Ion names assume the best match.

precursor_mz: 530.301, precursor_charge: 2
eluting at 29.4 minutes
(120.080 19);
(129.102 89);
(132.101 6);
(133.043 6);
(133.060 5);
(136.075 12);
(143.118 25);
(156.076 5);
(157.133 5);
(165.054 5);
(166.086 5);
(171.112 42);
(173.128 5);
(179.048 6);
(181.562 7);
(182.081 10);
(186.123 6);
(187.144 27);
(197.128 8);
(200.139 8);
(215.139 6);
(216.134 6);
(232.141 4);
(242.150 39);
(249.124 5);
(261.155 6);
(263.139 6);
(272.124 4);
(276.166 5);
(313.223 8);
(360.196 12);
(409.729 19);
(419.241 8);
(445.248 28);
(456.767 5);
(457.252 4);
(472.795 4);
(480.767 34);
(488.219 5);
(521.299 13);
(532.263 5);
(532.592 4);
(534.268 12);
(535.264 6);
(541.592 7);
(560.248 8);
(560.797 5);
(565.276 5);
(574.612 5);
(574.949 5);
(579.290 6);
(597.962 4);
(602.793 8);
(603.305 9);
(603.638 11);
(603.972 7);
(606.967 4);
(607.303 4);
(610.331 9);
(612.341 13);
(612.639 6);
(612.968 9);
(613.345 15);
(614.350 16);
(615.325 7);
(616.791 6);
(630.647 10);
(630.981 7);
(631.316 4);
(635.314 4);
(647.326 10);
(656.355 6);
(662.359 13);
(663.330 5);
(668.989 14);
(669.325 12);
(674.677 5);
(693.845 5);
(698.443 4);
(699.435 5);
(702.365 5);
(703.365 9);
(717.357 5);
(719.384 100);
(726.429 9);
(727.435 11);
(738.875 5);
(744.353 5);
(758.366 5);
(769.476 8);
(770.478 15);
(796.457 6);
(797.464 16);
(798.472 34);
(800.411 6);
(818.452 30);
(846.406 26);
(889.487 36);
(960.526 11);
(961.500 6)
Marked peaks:
* 166.086 = y1
* 263.139 = y2
* 419.241 = y3
* 534.268 = y4
* 662.359 = y5
* 719.384 = y6
* 360.196 = y6 2+
* 818.452 = y7
* 409.729 = y7 2+
* 889.487 = y8
* 445.248 = y8 2+
* 960.526 = y9
* 480.767 = y9 2+
* 171.112 = b2
* 242.150 = b3
* 797.464 = b8
* 143.118 = a2
* 521.299 = precursor-H2O 2+
* 186.123 = internal GK
* 457.252 = internal GKDR
* 120.080 = imm(F)
Proposed sequence: VAAVGKDRPF
Chance of being right: 99%
PTMs: none; Theoretical neutral mass: 1058.5873 Da; Backbone bonds with an ion: 9 of 9; Species: Homo sapiens; Order not shown by the fragments: none

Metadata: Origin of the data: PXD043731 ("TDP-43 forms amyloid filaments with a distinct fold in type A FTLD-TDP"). The sample under study is from Homo sapiens. The proteins were cleaved with chymotrypsin. Acquisition details: instrument Orbitrap Eclipse, fragmentation HCD.